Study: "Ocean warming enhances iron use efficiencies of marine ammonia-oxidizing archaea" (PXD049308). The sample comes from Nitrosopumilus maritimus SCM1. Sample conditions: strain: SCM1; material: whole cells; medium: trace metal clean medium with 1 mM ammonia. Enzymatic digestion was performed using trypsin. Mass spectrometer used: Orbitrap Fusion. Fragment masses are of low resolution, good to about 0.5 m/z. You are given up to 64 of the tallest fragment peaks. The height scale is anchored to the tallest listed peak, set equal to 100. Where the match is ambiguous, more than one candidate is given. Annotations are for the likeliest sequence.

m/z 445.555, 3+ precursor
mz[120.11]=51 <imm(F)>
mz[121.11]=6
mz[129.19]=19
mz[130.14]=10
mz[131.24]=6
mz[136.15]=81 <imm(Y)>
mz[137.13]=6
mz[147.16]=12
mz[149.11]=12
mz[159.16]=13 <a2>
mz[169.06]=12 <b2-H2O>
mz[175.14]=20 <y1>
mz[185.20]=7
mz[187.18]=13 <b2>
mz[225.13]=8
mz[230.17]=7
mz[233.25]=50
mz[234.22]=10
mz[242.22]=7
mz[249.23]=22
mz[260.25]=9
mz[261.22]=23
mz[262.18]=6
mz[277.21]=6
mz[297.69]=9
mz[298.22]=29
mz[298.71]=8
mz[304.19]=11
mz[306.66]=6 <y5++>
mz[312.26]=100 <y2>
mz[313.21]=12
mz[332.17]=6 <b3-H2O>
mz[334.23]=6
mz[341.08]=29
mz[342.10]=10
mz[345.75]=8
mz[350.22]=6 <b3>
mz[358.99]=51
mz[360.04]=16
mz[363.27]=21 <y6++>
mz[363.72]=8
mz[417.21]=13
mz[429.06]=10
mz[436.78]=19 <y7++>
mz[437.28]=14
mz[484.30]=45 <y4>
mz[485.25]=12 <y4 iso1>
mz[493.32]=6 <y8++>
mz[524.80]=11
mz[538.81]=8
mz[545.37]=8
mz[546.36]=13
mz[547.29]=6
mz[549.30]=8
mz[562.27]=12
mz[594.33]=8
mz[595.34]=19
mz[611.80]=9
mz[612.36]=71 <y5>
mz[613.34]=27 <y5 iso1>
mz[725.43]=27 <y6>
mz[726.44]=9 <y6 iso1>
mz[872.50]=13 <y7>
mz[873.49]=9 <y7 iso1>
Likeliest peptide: EGYIFLQGDHR
Est. probability: 99%
Modifications: none; Molecular formula: C60H87N17O18; Share of listed intensity explained: 50%; Backbone bonds with an ion: 8 of 10; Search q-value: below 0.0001; Organism: Nitrosopumilus maritimus